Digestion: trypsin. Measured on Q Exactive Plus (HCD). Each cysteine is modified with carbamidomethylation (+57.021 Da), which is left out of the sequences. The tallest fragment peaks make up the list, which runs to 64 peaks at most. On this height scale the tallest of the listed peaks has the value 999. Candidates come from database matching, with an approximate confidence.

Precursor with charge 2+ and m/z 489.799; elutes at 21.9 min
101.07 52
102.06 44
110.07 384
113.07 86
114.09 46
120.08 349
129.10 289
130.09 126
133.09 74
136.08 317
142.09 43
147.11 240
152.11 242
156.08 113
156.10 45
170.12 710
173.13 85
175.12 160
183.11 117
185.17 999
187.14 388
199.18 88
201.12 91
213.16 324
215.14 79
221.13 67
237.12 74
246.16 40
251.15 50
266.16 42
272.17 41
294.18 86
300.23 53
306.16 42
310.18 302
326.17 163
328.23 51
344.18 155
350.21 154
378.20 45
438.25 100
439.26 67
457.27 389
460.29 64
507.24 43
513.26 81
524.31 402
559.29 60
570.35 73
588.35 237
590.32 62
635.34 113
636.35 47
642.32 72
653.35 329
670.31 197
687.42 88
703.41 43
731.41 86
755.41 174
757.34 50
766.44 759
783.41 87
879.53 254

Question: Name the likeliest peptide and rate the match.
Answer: VLLEK(+86.04)YK
Reliability: 90%

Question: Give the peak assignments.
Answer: 102.06 is imm E; 129.10 is y1-18; 130.09 is y1-17; 136.08 is imm Y; 147.11 is y1; 185.17 is a2; 213.16 is b2; 310.18 is y2; 457.27 is int(LEK(+86.04)); 507.24 is int(EK(+86.04)Y); 524.31 is y3; 635.34 is y4-18; 653.35 is y4; 766.44 is y5; 879.53 is y6

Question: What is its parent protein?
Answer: Signal peptidase complex subunit 2 (Spcs2, Q9CYN2), residues 67 to 73.

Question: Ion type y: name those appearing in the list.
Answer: y1, y2, y3, y4, y5 and y6.